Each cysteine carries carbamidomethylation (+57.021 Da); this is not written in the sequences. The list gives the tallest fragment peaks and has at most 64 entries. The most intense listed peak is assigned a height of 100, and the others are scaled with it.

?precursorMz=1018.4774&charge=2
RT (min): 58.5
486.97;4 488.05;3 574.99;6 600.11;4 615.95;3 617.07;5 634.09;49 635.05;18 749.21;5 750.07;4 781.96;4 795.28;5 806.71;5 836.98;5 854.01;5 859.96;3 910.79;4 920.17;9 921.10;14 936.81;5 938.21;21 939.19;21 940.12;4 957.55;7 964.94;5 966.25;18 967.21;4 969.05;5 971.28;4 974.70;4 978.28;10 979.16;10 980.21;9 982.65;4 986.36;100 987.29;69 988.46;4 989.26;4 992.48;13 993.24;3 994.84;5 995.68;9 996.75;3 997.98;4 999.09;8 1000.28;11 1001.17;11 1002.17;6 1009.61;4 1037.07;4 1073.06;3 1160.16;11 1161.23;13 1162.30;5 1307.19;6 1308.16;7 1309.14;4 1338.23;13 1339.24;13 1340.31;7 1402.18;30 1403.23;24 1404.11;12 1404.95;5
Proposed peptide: [+42.0106]-GSLM[+15.9949]AGWDSPVKDPNFEK
Est. probability: 90%
Modifications: acetylation on the N-terminus and oxidation on M4 | Chemical formula: C90H134N22O30S | Calculated monoisotopic mass: 2034.9357 Da | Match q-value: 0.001
Annotated peaks: 574.99 b6, 615.95 y5-H2O, 634.09 y5, 635.05 y5 13C, 749.21 y6, 1160.16 y10, 1402.18 b13, 1403.23 b13 13C

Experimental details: Proteins were digested with trypsin. Fragmentation used: CID. Fragments were measured at unit resolution, so match them within 0.5 m/z.